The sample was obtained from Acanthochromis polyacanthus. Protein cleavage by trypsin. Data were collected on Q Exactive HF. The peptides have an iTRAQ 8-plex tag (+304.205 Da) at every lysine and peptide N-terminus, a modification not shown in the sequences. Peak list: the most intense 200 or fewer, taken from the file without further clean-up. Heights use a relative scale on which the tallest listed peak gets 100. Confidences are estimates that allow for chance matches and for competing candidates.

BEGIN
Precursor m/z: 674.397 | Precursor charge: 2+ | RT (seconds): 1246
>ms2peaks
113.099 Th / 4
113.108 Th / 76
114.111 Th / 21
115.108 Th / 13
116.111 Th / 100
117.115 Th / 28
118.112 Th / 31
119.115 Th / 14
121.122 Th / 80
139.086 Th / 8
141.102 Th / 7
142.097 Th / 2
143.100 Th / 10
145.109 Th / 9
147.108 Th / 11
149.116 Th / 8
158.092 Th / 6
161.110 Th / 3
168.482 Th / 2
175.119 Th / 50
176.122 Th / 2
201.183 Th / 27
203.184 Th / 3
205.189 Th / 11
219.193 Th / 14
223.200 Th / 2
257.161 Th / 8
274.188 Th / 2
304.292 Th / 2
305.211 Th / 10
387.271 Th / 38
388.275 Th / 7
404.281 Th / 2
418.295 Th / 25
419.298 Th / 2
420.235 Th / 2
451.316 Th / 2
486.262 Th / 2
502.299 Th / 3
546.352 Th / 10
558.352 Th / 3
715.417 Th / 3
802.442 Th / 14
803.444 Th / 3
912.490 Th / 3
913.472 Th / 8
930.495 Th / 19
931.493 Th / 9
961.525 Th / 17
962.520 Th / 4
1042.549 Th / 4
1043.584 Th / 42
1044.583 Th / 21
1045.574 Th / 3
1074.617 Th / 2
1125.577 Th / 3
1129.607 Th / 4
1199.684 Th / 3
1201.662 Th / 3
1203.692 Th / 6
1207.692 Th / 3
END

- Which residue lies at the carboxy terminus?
  Arginine, symbol R.

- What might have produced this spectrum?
  #1 LQSNVDIVR (prob. 0.99)

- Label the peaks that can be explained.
  116.111: reporter ion
121.122: reporter ion
113.108: reporter ion
175.119: y1
387.271: y3
118.112: reporter ion
117.115: reporter ion
418.295: b1
114.111: reporter ion
930.495: y8
961.525: b6
802.442: y7
119.115: reporter ion
115.108: reporter ion
546.352: b2
305.211: tag ion
931.493: y8 M+1
913.472: y8-NH3
257.161: y2-NH3
388.275: y3 M+1
158.092: y1-NH3
962.520: b6 M+1
715.417: y6
803.444: y7 M+1
502.299: y4
912.490: y8-H2O
1074.617: b7
274.188: y2
419.298: b1 M+1
176.122: y1 M+1

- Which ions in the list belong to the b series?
  b1, b2, b6 and b7.